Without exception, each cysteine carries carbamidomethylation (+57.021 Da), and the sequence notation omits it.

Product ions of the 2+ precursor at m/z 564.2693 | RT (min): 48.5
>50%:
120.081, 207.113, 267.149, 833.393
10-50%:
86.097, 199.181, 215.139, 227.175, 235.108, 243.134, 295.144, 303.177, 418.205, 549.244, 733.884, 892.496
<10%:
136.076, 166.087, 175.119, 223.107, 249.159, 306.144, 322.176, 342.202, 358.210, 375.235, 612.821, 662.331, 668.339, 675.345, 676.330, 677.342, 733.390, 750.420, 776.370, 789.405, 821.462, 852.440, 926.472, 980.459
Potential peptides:
1) FFGNLMDAGR: 99%
Theoretical neutral mass: 1126.5230 Da
Mass error: +1.0 ppm
Bond coverage: 8 of 9
Taxon: Psylliodes chrysocephalus
Precursor neutral mass: 1126.524 Da
Annotation:
m/z 175.12: y1
m/z 303.18: y3
m/z 418.21: y4
m/z 549.24: y5
m/z 662.33: y6
m/z 776.37: y7
m/z 833.39: y8
m/z 980.46: y9
m/z 295.14: b2
m/z 267.15: a2
m/z 86.10: L/I immonium
m/z 120.08: F immonium

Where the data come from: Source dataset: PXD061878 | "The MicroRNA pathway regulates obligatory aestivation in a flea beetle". The biological source of the sample is Psylliodes chrysocephalus. The sample: material: whole body, adult females (pool of 4). The digest was prepared with trypsin. For these measurements the instrument was Q Exactive and fragmentation was done by HCD.